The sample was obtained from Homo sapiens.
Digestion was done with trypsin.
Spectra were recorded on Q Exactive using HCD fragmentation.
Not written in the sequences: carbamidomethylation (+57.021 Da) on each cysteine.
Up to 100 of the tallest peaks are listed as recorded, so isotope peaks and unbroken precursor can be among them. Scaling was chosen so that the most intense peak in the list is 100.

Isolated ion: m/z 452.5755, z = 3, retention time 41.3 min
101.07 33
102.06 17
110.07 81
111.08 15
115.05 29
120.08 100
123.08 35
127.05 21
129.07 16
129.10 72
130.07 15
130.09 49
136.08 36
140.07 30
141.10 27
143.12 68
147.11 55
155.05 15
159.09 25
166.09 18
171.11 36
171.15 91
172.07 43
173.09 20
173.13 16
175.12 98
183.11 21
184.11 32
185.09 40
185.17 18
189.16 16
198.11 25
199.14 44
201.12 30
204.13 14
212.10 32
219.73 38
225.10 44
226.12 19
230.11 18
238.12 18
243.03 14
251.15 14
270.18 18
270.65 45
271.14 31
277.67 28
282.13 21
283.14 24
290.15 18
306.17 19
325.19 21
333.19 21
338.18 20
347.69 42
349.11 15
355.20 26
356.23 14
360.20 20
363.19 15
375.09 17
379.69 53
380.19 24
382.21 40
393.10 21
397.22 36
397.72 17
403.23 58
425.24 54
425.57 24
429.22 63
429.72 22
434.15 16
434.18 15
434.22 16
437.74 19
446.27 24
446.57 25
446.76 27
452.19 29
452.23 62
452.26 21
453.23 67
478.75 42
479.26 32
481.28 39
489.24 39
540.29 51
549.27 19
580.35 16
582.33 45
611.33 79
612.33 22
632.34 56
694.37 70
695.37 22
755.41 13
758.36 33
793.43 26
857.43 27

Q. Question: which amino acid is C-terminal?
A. Arginine, symbol R.

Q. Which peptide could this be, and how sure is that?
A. QTAVVVM(ox)AHLDR [very high, 99%]

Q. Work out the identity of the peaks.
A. 175.12 [y1] | 110.07 [H immonium] | 611.33 [y5] | 694.37 [y6-64] | 429.22 [y7^2] | 403.23 [y3] | 379.69 [y6^2] | 540.29 [y4] | 270.65 [y4^2] | 478.75 [y8^2] | 347.69 [y6-64^2] | 382.21 [b4-18] | 481.28 [b5-18] | 397.22 [y7-64^2] | 101.07 [a1] | 758.36 [y6] | 212.10 [b2-18] | 479.26 [y8^2 M+1] | 857.43 [y7] | 446.76 [y8-64^2] | 793.43 [y7-64] | 446.57 [parent-18^3] | 283.14 [b3-18] | 380.19 [y6^2 M+1] | 695.37 [y6-64 M+1] | 429.72 [y7^2 M+1] | 612.33 [y5 M+1] | 306.17 [y5^2] | 290.15 [y2] | 230.11 [b2] | 270.18 [int. AVV] | 397.72 [y7-64^2 M+1] | 580.35 [b6-18]

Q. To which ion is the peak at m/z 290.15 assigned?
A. m/z 290.15, ion y2, the last 2 residues (DR), charge 1+.

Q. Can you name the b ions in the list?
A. b2.

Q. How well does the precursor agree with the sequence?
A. theoretical_mz=452.5748; error=+1.4 ppm.